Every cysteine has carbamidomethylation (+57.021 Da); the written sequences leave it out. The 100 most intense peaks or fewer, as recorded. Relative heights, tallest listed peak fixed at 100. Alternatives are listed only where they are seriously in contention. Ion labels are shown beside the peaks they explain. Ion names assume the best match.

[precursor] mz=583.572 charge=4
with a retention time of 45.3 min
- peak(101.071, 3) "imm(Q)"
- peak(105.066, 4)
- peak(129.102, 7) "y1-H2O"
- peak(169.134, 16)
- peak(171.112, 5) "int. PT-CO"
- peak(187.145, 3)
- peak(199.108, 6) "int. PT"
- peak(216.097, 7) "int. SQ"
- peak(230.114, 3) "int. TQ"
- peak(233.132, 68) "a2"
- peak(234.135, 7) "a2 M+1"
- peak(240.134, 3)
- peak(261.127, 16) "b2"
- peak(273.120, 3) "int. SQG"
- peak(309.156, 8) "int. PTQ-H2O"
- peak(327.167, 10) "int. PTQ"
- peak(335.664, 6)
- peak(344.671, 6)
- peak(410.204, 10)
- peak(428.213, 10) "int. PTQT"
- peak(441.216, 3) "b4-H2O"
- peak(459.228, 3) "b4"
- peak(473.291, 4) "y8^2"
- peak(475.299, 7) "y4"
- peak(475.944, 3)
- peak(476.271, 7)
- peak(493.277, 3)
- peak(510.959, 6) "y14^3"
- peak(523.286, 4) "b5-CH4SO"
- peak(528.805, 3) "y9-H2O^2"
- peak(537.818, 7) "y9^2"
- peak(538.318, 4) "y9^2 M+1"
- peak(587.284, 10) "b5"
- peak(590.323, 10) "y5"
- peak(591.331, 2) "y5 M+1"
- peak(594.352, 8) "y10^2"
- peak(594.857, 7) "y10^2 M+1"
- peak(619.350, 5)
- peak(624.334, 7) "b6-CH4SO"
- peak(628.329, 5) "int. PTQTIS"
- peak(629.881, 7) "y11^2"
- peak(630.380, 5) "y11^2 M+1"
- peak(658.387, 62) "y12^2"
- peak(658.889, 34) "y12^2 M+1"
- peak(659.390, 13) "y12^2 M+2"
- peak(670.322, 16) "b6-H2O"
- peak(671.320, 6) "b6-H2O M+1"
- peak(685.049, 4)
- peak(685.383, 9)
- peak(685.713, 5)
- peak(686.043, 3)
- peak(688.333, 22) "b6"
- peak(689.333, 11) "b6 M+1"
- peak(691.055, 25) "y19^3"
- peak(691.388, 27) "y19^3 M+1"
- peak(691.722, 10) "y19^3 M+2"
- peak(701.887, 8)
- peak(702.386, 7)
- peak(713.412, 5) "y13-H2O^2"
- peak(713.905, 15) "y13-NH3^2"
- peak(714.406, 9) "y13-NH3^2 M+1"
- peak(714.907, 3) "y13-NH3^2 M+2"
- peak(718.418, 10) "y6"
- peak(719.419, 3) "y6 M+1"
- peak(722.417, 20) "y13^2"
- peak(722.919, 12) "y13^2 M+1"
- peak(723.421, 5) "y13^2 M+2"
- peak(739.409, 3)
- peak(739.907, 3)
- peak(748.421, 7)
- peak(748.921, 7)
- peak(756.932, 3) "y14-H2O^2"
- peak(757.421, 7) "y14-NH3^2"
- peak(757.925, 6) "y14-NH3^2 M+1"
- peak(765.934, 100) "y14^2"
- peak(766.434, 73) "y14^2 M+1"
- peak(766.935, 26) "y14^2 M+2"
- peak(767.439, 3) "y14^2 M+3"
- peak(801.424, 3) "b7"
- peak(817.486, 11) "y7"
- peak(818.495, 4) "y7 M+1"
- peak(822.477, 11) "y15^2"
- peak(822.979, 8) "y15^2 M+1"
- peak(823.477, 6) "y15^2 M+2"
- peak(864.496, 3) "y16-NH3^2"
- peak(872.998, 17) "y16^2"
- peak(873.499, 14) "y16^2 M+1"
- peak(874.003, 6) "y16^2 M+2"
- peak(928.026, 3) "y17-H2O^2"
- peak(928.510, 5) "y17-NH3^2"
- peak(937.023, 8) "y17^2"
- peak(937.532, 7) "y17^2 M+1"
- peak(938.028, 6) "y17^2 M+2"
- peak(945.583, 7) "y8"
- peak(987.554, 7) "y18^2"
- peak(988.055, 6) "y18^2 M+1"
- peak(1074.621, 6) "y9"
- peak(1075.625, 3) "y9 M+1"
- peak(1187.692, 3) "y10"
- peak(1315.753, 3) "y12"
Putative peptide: M[Oxidation]LPTQTISQGAIEKVKDATRK
Match probability: 0.99
Calculated mass: 2330.2628 Da
Explained intensity: 88%
Cleavages seen: 16 of 20
Protein's organism: Homo sapiens

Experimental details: The sample analysed here came from Homo sapiens. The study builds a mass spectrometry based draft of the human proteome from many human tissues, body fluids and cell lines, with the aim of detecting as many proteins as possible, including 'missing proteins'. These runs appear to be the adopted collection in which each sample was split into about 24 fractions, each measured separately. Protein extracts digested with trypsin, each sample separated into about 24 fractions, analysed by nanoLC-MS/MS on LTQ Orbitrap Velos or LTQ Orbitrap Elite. The method of fragmentation was HCD.